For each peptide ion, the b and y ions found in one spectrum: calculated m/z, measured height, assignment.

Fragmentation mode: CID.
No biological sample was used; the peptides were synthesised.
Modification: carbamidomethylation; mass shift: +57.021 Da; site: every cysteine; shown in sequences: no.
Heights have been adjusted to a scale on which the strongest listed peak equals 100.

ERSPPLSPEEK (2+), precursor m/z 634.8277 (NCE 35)
570.306 ... 100 (y10(2+));
767.405 ... 96 (b7);
993.500 ... 94 (b9);
502.251 ... 73 (y4);
276.155 ... 67 (y2);
1122.543 ... 46 (b10);
680.373 ... 42 (b6);
589.283 ... 38 (y5);
896.472 ... 31 (y8);
983.504 ... 27 (y9);
286.151 ... 15 (b2);
373.183 ... 15 (b3);
561.775 ... 10 (b10(2+));
799.420 ... 10 (y7);
864.457 ... 8 (b8);
492.256 ... 6 (y9(2+));
497.254 ... 6 (b9(2+));
448.740 ... 4 (y8(2+));
470.236 ... 4 (b4);
405.198 ... 2 (y3);
432.732 ... 2 (b8(2+));
702.367 ... 2 (y6)

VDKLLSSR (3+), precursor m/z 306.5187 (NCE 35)
409.740 ... 100 (y7(2+));
349.183 ... 24 (y3);
352.227 ... 13 (y6(2+));
285.186 ... 7 (b5(2+));
215.103 ... 5 (b2);
262.151 ... 5 (y2);
343.198 ... 5 (b3);
175.119 ... 3 (y1);
456.282 ... 3 (b4);
462.267 ... 3 (y4);
228.644 ... 2 (b4(2+));
231.637 ... 2 (y4(2+));
575.351 ... 2 (y5)

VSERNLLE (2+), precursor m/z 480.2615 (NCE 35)
812.462 ... 100 (b7);
430.727 ... 75 (y7(2+));
699.378 ... 46 (b6);
406.735 ... 43 (b7(2+));
148.060 ... 27 (y1);
261.145 ... 26 (y2);
773.415 ... 15 (y6);
472.251 ... 12 (b4);
350.193 ... 10 (b6(2+));
316.150 ... 9 (b3);
644.373 ... 8 (y5);
860.447 ... 8 (y7);
187.108 ... 6 (b2);
586.294 ... 4 (b5);
387.211 ... 2 (y6(2+));
322.690 ... 1 (y5(2+));
374.229 ... 1 (y3)

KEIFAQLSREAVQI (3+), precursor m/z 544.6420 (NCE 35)
750.912 ... 100 (b13(2+));
687.891 ... 43 (y12(2+));
686.883 ... 40 (b12(2+));
637.349 ... 20 (b11(2+));
458.267 ... 11 (y8(2+));
260.160 ... 6 (y2);
359.229 ... 6 (y3);
601.830 ... 3 (b10(2+));
415.742 ... 2 (b7(2+));
430.266 ... 2 (y4);
459.258 ... 1 (b8(2+));
717.393 ... 1 (b6)

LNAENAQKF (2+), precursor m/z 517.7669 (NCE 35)
807.400 ... 100 (y7);
294.181 ... 45 (y2);
741.353 ... 44 (b7);
228.134 ... 43 (b2);
435.227 ... 32 (b8(2+));
869.448 ... 30 (b8);
736.362 ... 28 (y6);
607.320 ... 27 (y5);
166.086 ... 17 (y1);
428.214 ... 14 (b4);
493.277 ... 14 (y4);
299.171 ... 12 (b3);
422.240 ... 12 (y3);
461.225 ... 11 (y8(2+));
921.442 ... 11 (y8);
404.203 ... 9 (y7(2+));
542.257 ... 9 (b5);
613.294 ... 9 (b6)

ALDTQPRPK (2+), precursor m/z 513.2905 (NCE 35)
497.319 ... 100 (y4);
477.772 ... 60 (y8(2+));
421.230 ... 42 (y7(2+));
841.453 ... 33 (y7);
726.426 ... 20 (y6);
782.416 ... 15 (b7);
300.155 ... 14 (b3);
625.378 ... 14 (y5);
401.203 ... 13 (b4);
363.716 ... 11 (y6(2+));
879.468 ... 10 (b8);
529.262 ... 9 (b5);
185.128 ... 8 (b2);
400.267 ... 7 (y3);
244.166 ... 6 (y2);
626.314 ... 4 (b6);
440.238 ... 3 (b8(2+));
391.711 ... 2 (b7(2+))

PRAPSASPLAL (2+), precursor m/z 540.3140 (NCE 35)
474.767 ... 100 (b10(2+));
439.248 ... 27 (b9(2+));
667.352 ... 24 (b7);
413.276 ... 19 (y4);
877.489 ... 15 (b9);
382.706 ... 11 (b8(2+));
580.320 ... 8 (b6);
203.139 ... 5 (y2);
500.308 ... 5 (y5);
509.283 ... 4 (b5);
948.526 ... 4 (b10);
254.161 ... 3 (b2);
325.198 ... 2 (b3);
755.430 ... 2 (y8);
826.467 ... 2 (y9);
764.405 ... 1 (b8)

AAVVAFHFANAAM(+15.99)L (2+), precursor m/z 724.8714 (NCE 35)
659.324 ... 100 (b13(2+));
1170.605 ... 75 (b12);
1099.568 ... 66 (b11);
914.488 ... 44 (b9);
585.806 ... 40 (b12(2+));
1028.531 ... 33 (b10);
279.137 ... 28 (y2);
350.174 ... 24 (y3);
535.254 ... 23 (y5);
550.288 ... 13 (b11(2+));
696.383 ... 13 (b7);
421.212 ... 11 (y4);
1037.487 ... 10 (y9);
1108.524 ... 8 (y10);
890.419 ... 6 (y8);
514.769 ... 5 (b10(2+));
604.300 ... 5 (y11(2+));
653.834 ... 5 (y12(2+));
559.324 ... 4 (b6);
753.360 ... 4 (y7);
843.451 ... 4 (b8);
341.218 ... 3 (b4);
412.255 ... 3 (b5);
606.292 ... 3 (y6);
1207.593 ... 3 (y11);
242.150 ... 2 (b3);
422.229 ... 2 (b8(2+));
689.353 ... 1 (y13(2+))

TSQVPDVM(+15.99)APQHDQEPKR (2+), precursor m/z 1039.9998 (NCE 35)
832.396 ... 100 (y14(2+));
1134.565 ... 67 (y9);
1663.786 ... 56 (y14);
657.368 ... 41 (y5);
1205.602 ... 37 (y10);
726.357 ... 33 (y12(2+));
1451.706 ... 32 (y12);
1422.632 ... 30 (b13);
1352.638 ... 23 (y11);
400.267 ... 21 (y3);
1679.733 ... 20 (b15);
881.931 ... 19 (y15(2+));
1904.881 ... 16 (b17);
772.395 ... 15 (y6);
945.435 ... 14 (b9);
909.454 ... 13 (y7);
416.214 ... 10 (b4);
1307.605 ... 9 (b12);
727.362 ... 7 (b7);
989.476 ... 6 (y17(2+));
628.294 ... 5 (b6);
1550.690 ... 5 (b14);
529.309 ... 4 (y4);
874.398 ... 4 (b8);
676.822 ... 3 (y11(2+));
775.849 ... 3 (b14(2+));
1566.733 ... 3 (y13);
711.820 ... 2 (b13(2+));
783.870 ... 2 (y13(2+));
603.305 ... 1 (y10(2+));
654.306 ... 1 (b12(2+));
1170.546 ... 1 (b11)

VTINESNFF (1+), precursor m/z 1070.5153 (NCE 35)
905.436 ... 100 (b8);
870.399 ... 63 (y7);
758.368 ... 25 (b7);
757.315 ... 19 (y6);
557.293 ... 13 (b5);
644.325 ... 8 (b6);
643.272 ... 7 (y5);
514.230 ... 4 (y4);
427.198 ... 3 (y3);
428.250 ... 3 (b4);
313.155 ... 2 (y2);
971.447 ... 2 (y8)